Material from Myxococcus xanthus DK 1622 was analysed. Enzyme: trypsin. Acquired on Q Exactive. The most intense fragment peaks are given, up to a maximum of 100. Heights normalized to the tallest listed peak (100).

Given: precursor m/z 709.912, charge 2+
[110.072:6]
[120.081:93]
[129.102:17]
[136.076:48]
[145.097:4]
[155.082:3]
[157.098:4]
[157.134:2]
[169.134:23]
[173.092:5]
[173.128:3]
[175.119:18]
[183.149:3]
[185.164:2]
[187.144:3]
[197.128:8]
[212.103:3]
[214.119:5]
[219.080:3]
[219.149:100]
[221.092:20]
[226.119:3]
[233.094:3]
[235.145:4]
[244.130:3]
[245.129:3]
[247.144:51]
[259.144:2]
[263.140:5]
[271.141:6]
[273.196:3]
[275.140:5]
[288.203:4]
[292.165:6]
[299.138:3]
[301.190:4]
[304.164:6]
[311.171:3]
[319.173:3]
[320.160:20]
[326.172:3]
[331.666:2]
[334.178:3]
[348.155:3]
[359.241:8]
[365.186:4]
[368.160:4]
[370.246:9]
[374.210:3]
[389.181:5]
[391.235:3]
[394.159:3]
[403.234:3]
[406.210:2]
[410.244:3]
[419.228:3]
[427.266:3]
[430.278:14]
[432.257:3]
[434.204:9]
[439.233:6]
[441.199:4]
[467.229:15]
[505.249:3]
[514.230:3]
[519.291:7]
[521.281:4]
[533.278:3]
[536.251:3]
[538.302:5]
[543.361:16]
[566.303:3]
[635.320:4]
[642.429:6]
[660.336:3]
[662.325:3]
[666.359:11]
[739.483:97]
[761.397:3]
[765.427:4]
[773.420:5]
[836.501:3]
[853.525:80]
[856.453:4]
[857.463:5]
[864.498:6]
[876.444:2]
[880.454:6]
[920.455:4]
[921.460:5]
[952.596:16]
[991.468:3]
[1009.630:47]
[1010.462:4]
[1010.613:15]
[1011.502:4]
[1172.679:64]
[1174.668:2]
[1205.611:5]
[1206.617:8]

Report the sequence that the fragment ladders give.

Taking the precursor at m/z 709.912 with its charge of 2+, we get a neutral mass of 1417.809 Da.

y series | from C-terminus | start H2O + H+ (19.018):
y1 175.119: +156.101 = R
y2 288.203: +113.084 = L/I
y3 359.241: +71.038 = A
y4 430.278: +71.037 = A
y5 543.361: +113.083 = L/I
y6 642.429: +99.068 = V
y7 739.483: +97.054 = P
y8 853.525: +114.042 = N
y9 952.596: +99.071 = V
y11 1172.679: +220.083 = a gap that fits G + Y (order open)
Last y ion to whole peptide (MH+): 246.14 = a gap that fits F + V (order open)

b-ion ladder, read starting at the N-terminus, from a single proton (1.007):
b2 247.144: +246.137 = a gap that fits F + V (order open)
b4 467.229: +220.085 = a gap that fits G + Y (order open)
b5 566.303: +99.074 = V

Together the steps give <246.137><220.085>VNPVLAALR, with each open stretch written as its mass. Mass does not tell L from I, so L stands for either.

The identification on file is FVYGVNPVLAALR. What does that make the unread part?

FV accounts for the 246.137 gap (calc. 246.137).
YG accounts for the 220.085 gap (calc. 220.085).
The peptide's calculated mass is 1417.808 Da.

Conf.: very high
Ion assignments:
a2	219.149
y7	739.483
imm(F)	120.081
y8	853.525
y11	1172.679
b2	247.144
imm(Y)	136.076
internal PV-CO	169.134
internal VYG	320.160
internal YG	221.092
y1	175.119
internal GV-CO	129.102
y9	952.596
y5	543.361
b4	467.229
y4	430.278
internal YGVN	434.204
y7^2+	370.246
internal PV	197.128
y3	359.241
y6	642.429
a4	439.233
internal GVN	271.141
a5	538.302
internal VY	263.140
internal VN	214.119
y2	288.203
internal VY-CO	235.145
internal GV	157.098
b6-H2O	662.325
y8^2+	427.266
y8-NH3	836.501
internal VNP	311.171
internal NP	212.103
internal VYGV	419.228
b5	566.303